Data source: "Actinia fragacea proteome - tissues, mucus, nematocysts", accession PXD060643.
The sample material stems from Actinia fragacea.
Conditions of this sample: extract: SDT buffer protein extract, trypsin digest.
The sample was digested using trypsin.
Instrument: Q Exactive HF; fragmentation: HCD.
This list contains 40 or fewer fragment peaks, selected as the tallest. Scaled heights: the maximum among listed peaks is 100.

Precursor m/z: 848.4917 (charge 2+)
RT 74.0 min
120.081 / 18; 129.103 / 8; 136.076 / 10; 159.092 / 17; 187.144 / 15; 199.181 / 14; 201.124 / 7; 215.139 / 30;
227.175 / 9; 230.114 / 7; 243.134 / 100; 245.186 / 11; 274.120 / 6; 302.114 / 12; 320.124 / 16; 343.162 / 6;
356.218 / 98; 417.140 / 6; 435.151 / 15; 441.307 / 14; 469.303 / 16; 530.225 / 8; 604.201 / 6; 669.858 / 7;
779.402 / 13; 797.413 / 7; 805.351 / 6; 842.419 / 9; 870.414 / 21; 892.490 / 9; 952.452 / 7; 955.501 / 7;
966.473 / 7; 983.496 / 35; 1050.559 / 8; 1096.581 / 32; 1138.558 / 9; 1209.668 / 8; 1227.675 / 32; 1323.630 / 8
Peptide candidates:
  IEIIPLKEQNC[Carbamidomethyl]LII (0.85)
Modified residues: carbamidomethylation on C11; Molecular formula: C77H134N18O22S; Calculated monoisotopic mass: 1694.9641 Da; Bonds covered: 5 of 13; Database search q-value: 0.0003; Protein match: Heat shock protein HSP 90-alpha-like (LOC116301725, A0A6P8IJR4); Position in protein: 77-90; Precursor neutral mass: 1694.969 Da; Termini: one end was not made by the enzyme
Annotated peaks: [(215.139, "a2"), (227.175, "y2-H2O"), (243.134, "b2"), (245.186, "y2"), (274.120, "internal C[Carbamidomethyl]L"), (356.218, "b3"), (441.307, "a4"), (469.303, "b4"), (669.858, "b11^2+"), (1209.668, "y10-H2O"), (1227.675, "y10")]